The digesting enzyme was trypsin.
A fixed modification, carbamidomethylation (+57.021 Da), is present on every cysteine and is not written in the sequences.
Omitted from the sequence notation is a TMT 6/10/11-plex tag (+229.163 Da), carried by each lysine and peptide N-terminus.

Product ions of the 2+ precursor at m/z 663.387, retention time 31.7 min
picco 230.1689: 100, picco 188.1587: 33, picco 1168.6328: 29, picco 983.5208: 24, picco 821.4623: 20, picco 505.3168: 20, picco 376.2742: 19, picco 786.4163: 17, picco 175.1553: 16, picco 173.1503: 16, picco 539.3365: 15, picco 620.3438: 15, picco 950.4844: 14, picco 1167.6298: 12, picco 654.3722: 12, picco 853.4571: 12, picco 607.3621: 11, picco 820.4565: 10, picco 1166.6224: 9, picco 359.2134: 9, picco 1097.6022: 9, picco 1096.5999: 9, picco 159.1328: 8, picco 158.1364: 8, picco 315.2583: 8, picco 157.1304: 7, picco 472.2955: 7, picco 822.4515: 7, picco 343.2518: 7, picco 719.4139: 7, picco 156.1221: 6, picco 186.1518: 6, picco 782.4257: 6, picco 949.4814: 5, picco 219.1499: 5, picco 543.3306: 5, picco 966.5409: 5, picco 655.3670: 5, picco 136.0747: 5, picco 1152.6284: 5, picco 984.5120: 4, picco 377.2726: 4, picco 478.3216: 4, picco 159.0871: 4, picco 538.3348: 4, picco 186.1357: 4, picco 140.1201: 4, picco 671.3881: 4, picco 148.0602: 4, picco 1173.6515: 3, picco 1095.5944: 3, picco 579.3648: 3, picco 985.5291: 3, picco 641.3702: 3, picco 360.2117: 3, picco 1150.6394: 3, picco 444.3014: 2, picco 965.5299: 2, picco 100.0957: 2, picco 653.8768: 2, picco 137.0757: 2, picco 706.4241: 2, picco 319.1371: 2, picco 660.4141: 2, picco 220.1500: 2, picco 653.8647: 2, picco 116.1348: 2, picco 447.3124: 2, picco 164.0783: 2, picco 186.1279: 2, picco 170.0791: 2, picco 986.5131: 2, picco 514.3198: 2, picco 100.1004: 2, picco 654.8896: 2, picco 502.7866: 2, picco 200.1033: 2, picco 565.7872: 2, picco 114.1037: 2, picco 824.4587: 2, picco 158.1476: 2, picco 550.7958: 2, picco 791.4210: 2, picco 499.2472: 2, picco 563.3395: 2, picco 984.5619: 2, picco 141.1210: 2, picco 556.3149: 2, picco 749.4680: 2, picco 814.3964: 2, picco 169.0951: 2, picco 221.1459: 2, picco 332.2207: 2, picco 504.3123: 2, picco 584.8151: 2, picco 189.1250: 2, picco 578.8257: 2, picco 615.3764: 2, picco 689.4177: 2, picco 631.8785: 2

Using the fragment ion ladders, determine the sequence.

The 2+ precursor at m/z 663.387 corresponds to a neutral mass of 1324.759 Da.

y ladder from the C-terminus, baseline water + proton = 19.018:
y1 376.2742: +357.2564 = K(+229.16)
y2 505.3168: +129.0426 = E
y3 620.3438: +115.0270 = D
y4 719.4139: +99.0701 = V
y5 820.4565: +101.0426 = T
y6 983.5208: +163.0643 = Y
Subtract the last y ion from the whole peptide (MH+): 342.25 = L/I with the terminal +229.16

We read the b series from the N-terminus, starting from a proton (1.007):
b1 343.2518: +342.2445 = L/I with the terminal +229.16
b3 607.3621: +264.1103 = a gap (could be T + Y, in either order)
b4 706.4241: +99.0620 = V
b5 821.4623: +115.0382 = D
Gap from the last b ion to MH+ - H2O: 486.29 = a gap (could be E + K(+229.16), in either order)

With a calculated mass of 1324.764 Da, IYTVDEK is the matched peptide. These steps cannot tell L from I.

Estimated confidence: secure, 98%
Assignments:
ion	m/z
tag ion	230.1689
y6	983.5208
b5	821.4623
y2	505.3168
y1	376.2742
y3	620.3438
b6	950.4844
precursor-H2O++	654.3722
b3	607.3621
y5	820.4565
a1	315.2583
b1	343.2518
y4	719.4139
Y immonium	136.0747
a2	478.3216
a3	579.3648
y4++	360.2117
b4	706.4241